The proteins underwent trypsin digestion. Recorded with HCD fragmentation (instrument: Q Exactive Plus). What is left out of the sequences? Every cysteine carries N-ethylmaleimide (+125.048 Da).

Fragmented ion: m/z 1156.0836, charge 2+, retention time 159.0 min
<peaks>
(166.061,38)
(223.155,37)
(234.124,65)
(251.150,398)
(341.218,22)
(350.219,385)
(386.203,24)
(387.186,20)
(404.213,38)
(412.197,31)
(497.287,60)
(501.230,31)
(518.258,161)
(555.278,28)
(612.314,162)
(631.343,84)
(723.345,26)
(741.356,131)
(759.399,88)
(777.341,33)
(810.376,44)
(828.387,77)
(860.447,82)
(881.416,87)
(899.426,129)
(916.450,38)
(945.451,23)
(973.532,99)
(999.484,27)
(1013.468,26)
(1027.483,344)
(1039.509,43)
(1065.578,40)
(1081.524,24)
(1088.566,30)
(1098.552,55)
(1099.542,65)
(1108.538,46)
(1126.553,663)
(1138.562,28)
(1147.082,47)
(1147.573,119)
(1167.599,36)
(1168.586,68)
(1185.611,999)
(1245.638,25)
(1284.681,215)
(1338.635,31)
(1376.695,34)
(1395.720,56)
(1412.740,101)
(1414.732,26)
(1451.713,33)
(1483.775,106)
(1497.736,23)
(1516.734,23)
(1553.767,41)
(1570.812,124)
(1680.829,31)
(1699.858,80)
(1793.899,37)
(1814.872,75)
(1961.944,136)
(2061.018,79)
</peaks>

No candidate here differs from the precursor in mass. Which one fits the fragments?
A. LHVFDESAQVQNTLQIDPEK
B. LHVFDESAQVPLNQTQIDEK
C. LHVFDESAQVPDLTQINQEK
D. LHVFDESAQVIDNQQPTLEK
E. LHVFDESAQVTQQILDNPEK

The peptide is LHVFDESAQVPDLTQINQEK (C).

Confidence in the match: 99%
Fragment ions:
y10 1185.611
b10 1126.553
b2 251.150
b3 350.219
b9 1027.483
y11 1284.681
b5 612.314
y4 518.258
y17 1961.944
b6 741.356
b8 899.426
y14 1570.812
prec-NH3(2+) 1147.573
y13 1483.775
y12 1412.740
y8 973.532
y6 759.399
b8-H2O 881.416
y5 631.343
y7 860.447
y15 1699.858
y18 2061.018
b7 828.387
y16 1814.872
y10-NH3 1168.586
y19(2+) 1099.542
b4 497.287
y12-NH3 1395.720
a10 1098.552
prec-H2O(2+) 1147.082
b10-H2O 1108.538
b7-H2O 810.376
y3 404.213
b16 1793.899
a2 223.155
y10-H2O 1167.599
b13 1451.713
y4-NH3 501.230
b15 1680.829
b12 1338.635
y9 1088.566
PDLTQ internal 555.278
a9 999.484
b6-H2O 723.345
y3-H2O 386.203
y3-NH3 387.186